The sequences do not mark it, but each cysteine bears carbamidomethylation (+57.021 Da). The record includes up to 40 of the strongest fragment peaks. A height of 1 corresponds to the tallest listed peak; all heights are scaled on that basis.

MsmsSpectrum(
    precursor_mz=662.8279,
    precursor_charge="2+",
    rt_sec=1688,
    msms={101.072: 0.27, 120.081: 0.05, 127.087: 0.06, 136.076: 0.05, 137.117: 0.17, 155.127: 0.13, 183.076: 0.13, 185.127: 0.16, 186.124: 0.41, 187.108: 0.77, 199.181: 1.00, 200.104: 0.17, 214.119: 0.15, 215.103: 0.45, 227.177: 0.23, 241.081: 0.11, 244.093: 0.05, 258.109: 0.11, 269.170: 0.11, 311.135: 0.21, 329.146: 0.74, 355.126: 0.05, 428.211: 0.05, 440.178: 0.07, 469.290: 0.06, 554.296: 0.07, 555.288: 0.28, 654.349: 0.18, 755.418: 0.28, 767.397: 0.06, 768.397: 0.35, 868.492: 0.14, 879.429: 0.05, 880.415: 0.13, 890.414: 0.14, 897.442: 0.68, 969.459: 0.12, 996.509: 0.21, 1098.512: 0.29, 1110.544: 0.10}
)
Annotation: 185.127 is y1, 555.288 is y4, 768.397 is y6, 897.442 is y7, 996.509 is y8, 1110.544 is y9, 215.103 is b2, 329.146 is b3, 428.211 is b4, 879.429 is y7-H2O, 880.415 is y7-NH3, 311.135 is b3-H2O, 187.108 is a2, 186.124 is int VN-CO, 214.119 is int VN, 244.093 is int EN, 101.072 is imm(Q)
Match: DVNVENVNQQR(+10.01)
Estimated confidence: almost certain
Matched intensity: 57%
Backbone bonds with an ion: 6 of 10

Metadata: Sample conditions: organism: Homo sapiens; hepatitis C virus; strain: Huh7.5; material: cell lysate streptavidin pull-down; extract: biotinylated proteins, streptavidin enrichment, in-gel trypsin digest. Digestion enzyme: trypsin. The measurements used Q Exactive as the mass spectrometer and HCD for fragmentation.